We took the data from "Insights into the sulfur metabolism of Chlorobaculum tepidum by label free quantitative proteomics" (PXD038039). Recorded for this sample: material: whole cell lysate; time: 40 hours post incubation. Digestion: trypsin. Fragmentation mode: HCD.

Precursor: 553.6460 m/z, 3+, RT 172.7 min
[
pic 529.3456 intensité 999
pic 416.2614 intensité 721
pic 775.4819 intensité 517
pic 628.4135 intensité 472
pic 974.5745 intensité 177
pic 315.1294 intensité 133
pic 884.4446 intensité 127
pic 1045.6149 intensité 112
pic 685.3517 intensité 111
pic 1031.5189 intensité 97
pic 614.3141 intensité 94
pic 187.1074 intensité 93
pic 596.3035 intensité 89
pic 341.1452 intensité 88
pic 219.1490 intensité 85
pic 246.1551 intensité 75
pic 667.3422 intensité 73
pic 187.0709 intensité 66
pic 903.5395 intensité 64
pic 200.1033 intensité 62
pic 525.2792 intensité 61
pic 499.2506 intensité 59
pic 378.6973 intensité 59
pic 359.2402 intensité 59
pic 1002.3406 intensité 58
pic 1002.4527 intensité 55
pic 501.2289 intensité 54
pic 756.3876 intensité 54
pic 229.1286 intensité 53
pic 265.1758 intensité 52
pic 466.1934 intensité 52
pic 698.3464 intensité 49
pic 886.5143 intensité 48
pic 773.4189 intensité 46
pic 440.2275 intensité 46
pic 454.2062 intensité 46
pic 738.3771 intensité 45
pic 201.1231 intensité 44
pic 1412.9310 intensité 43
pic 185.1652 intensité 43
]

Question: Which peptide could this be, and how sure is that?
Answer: SVGEQLAAQFVIGLAR (confidence 99%)

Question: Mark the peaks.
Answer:
* 187.0709 = internal GE
* 187.1074 = b2
* 200.1033 = internal AQ
* 229.1286 = y2-NH3
* 246.1551 = y2
* 265.1758 = y5++
* 315.1294 = internal GEQ
* 359.2402 = y3
* 416.2614 = y4
* 501.2289 = b5
* 529.3456 = y5
* 596.3035 = b6-H2O
* 614.3141 = b6
* 628.4135 = y6
* 667.3422 = b7-H2O
* 685.3517 = b7
* 738.3771 = b8-H2O
* 756.3876 = b8
* 775.4819 = y7
* 884.4446 = b9
* 886.5143 = y8-NH3
* 903.5395 = y8
* 974.5745 = y9
* 1031.5189 = b10
* 1045.6149 = y10

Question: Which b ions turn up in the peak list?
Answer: b2, b5, b6, b7, b8, b9 and b10.